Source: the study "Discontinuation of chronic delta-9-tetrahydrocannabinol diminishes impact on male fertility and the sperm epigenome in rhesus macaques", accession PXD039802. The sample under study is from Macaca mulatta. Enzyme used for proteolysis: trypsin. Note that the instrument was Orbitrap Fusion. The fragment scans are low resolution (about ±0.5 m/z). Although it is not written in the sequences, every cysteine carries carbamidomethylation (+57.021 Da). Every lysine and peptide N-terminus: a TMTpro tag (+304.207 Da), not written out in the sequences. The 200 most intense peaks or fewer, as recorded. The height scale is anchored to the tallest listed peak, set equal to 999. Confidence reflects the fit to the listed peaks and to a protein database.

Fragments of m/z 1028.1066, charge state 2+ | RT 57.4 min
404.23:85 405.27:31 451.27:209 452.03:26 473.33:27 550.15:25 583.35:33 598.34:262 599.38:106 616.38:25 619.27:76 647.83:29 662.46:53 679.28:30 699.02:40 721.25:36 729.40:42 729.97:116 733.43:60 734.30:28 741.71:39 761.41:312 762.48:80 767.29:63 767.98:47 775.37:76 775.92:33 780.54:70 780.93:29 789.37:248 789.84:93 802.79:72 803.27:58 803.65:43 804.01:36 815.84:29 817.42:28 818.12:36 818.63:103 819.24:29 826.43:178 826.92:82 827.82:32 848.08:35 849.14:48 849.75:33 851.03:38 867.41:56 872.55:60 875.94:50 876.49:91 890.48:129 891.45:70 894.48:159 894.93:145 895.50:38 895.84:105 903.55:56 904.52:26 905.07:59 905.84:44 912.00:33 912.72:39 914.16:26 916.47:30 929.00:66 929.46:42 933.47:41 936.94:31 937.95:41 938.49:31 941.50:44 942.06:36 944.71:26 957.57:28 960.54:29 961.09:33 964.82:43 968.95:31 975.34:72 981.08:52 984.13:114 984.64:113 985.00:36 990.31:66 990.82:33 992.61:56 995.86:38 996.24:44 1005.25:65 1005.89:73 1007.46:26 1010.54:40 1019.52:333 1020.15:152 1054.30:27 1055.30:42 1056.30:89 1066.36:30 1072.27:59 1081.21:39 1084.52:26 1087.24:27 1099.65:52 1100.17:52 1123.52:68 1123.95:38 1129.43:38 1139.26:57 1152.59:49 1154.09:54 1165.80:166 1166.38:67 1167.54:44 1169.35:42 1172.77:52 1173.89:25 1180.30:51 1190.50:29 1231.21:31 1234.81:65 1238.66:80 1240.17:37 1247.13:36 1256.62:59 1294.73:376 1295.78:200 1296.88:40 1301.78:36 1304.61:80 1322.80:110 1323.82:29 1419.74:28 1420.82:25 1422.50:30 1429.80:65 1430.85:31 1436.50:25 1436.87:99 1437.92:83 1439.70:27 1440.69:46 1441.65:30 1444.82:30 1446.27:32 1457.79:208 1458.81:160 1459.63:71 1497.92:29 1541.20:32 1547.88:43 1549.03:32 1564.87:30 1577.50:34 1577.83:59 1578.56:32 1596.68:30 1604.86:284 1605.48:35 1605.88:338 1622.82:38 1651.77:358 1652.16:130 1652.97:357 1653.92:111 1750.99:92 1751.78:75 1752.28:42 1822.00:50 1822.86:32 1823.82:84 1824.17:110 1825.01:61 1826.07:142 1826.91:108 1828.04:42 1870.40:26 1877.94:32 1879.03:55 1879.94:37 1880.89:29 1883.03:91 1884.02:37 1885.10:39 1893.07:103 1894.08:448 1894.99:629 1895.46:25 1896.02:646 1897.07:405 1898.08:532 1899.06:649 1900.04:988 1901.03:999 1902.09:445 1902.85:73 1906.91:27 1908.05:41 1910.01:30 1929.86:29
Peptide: VSQNKEYFK
Reliability: 0.99
Molecular formula: C76[13C]21H154N16[15N]6O25 | Calculated mass: 2054.1982 Da | Mass error: +0.2 ppm | Bonds covered: 8 of 8 | Precursor neutral mass: 2054.199 Da | Order not fixed by the main ion series: none
Identified fragments: 404.23 b1; 405.27 b1 13C; 451.27 y1; 473.33 b2-18; 598.34 y2; 599.38 y2 13C; 619.27 b3; 733.43 b4; 734.30 b4 13C; 761.41 y3; 762.48 y3 13C; 826.43 y8^2+; 890.48 y4; 891.45 y4 13C; 1019.52 precursor-18^2+; 1165.80 b5; 1294.73 b6; 1295.78 b6 13C; 1322.80 y5; 1323.82 y5 13C; 1419.74 y6-17; 1420.82 y6-17 13C; 1436.87 y6; 1437.92 y6 13C; 1457.79 b7; 1458.81 b7 13C; 1547.88 y7-17; 1549.03 y7-17 13C; 1564.87 y7; 1604.86 b8; 1651.77 y8